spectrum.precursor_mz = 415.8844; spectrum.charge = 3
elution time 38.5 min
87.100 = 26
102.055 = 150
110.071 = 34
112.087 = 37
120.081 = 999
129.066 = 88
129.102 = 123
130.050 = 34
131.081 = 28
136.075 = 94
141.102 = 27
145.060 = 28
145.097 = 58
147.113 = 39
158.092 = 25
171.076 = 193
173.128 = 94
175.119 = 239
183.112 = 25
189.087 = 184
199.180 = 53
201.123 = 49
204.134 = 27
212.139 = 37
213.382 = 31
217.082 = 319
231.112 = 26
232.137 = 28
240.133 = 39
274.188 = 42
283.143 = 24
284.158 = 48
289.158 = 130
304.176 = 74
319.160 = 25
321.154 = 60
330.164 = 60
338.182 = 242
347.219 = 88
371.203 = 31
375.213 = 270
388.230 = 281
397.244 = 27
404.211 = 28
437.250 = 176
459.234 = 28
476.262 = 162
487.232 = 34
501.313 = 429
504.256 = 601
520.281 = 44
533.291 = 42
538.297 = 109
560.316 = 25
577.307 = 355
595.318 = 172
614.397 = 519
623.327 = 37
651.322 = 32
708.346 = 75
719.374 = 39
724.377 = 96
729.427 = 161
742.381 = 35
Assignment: RFAEFGTVYR
Match confidence: confident, 99%
Elemental formula: C58H84N16O15
Explained intensity: 58%
Bonds covered: 8 of 9
Source protein: Threonine--tRNA ligase (thrS, A0ABY0UK07)
Measured neutral mass: 1244.631 Da
Residues whose order the peaks leave open: R1-F2
Peak labels:
87.100 = 26 = unknown
102.055 = 150 = immonium E
110.071 = 34 = unknown
112.087 = 37 = immonium R-NH3
120.081 = 999 = immonium F
129.066 = 88 = unknown
129.102 = 123 = unknown
130.050 = 34 = unknown
131.081 = 28 = unknown
136.075 = 94 = immonium Y
141.102 = 27 = unknown
145.060 = 28 = unknown
145.097 = 58 = unknown
147.113 = 39 = unknown
158.092 = 25 = y1-NH3
171.076 = 193 = unknown
173.128 = 94 = internal-TV-CO
175.119 = 239 = y1
183.112 = 25 = internal-TV-H2O
189.087 = 184 = unknown
199.180 = 53 = unknown
201.123 = 49 = internal-TV
204.134 = 27 = unknown
212.139 = 37 = unknown
213.382 = 31 = unknown
217.082 = 319 = unknown
231.112 = 26 = unknown
232.137 = 28 = unknown
240.133 = 39 = unknown
274.188 = 42 = unknown
283.143 = 24 = unknown
284.158 = 48 = unknown
289.158 = 130 = y5-H2O++
304.176 = 74 = b2
319.160 = 25 = unknown
321.154 = 60 = y2-NH3
330.164 = 60 = unknown
338.182 = 242 = y2
347.219 = 88 = a3
371.203 = 31 = unknown
375.213 = 270 = b3
388.230 = 281 = unknown
397.244 = 27 = unknown
404.211 = 28 = unknown
437.250 = 176 = y3
459.234 = 28 = unknown
476.262 = 162 = a4
487.232 = 34 = b4-NH3
501.313 = 429 = unknown
504.256 = 601 = b4
520.281 = 44 = y4-H2O
533.291 = 42 = unknown
538.297 = 109 = y4
560.316 = 25 = unknown
577.307 = 355 = y5-H2O
595.318 = 172 = y5
614.397 = 519 = unknown
623.327 = 37 = a5
651.322 = 32 = b5
708.346 = 75 = b6
719.374 = 39 = unknown
724.377 = 96 = y6-H2O
729.427 = 161 = unknown
742.381 = 35 = y6

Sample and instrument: Species sampled: Maribacter sp. MAR_2009_72. Conditions of this sample: strain: MAR_2009_72 (DSM 29384); material: cells; medium: HaHa_100V with 0.3 g/L casamino acids; treatment: galactose; dose: 2 g/L; time: harvest at OD600 0.25. Proteolysis was carried out with trypsin. Precursors were fragmented using HCD; instrument: Q Exactive HF.